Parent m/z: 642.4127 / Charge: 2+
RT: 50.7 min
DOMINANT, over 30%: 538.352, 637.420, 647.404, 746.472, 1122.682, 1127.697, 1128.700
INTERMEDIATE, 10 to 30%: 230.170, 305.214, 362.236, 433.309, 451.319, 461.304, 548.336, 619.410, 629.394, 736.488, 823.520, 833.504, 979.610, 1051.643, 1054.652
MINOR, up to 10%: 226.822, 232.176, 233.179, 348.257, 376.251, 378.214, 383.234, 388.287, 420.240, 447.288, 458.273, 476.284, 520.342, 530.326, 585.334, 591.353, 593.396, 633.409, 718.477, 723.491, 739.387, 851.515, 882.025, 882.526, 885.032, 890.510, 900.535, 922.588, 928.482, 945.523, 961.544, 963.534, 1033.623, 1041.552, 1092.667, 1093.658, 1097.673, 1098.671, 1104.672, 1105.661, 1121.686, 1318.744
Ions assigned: 305.214 cleaved tag, 362.236 b1+, 433.309 a2+, 451.319 y1+, 461.304 b2+, 520.342 a3+, 530.326 b3-H2O+, 538.352 y2+, 548.336 b3+, 619.410 y3-H2O+, 629.394 b4-H2O+, 633.409 prec-H2O++, 637.420 y3+, 647.404 b4+, 718.477 y4-H2O+, 736.488 y4+, 746.472 b5+, 823.520 y5+, 833.504 b6+, 922.588 y6+
Sequence: [TMTpro]-GVSVVSK[TMTpro] - 0.99
Modified residues: a TMTpro tag on the N-terminus and a TMTpro tag on K7; Elemental formula: C45[13C]14H104N10[15N]4O16; Error: +0.2 ppm; Cleavages seen: 6 of 6; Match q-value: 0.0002

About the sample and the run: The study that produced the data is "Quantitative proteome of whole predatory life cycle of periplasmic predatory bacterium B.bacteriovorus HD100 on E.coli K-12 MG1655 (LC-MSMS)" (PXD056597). Organism of origin: Bdellovibrio bacteriovorus HD100. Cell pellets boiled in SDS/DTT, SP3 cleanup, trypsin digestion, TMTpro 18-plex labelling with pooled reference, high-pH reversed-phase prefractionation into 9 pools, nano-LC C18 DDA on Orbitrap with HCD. Sample conditions: strain: HD100 and K-12 MG1655; material: cell pellet; genotype: wild type; medium: Ca/HEPES buffer. The proteins underwent trypsin digestion. Spectrometer: Orbitrap Fusion Lumos.